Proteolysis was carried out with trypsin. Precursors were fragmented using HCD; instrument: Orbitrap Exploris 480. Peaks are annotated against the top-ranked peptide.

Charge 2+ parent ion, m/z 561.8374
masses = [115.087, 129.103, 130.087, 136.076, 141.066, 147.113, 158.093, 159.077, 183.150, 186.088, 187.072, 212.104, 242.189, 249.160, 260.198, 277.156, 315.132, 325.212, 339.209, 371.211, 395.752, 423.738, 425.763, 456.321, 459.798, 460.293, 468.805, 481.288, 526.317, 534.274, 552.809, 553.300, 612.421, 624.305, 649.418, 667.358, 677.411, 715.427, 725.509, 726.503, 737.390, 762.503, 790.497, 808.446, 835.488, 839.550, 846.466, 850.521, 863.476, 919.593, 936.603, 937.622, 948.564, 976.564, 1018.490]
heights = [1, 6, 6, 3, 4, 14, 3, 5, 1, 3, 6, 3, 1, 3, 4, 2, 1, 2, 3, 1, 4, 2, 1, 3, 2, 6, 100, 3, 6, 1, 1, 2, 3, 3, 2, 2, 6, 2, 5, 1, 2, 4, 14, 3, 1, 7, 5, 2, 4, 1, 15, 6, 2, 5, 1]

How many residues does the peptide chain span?
10 amino acid residues.

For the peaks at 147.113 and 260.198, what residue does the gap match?
Gap 113.085: leucine or isoleucine (L/I), residue mass 113.084.

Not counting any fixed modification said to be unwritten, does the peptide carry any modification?
No reportable modification.

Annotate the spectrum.
- 468.81: y8 2+
- 936.60: y8
- 147.11: y1
- 839.55: y7
- 129.10: y1-H2O
- 677.41: internal-PNLRPV
- 130.09: y1-NH3
- 460.29: y8-NH3 2+
- 526.32: y9 2+
- 187.07: b2
- 725.51: y6
- 976.56: b9
- 159.08: a2
- 260.20: y2
- 863.48: b8
- 612.42: y5
- 481.29: internal-PNLR
- 212.10: internal-PN
- 456.32: y4
- 948.56: a9
- 667.36: b6
- 835.49: a8
- 242.19: y2-H2O

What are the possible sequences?
ADPNLRPVLK
Certainty: almost certain

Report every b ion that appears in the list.
b2, b6, b8 and b9.

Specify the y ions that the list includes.
y1, y2, y4, y5, y6, y7, y8 and y9.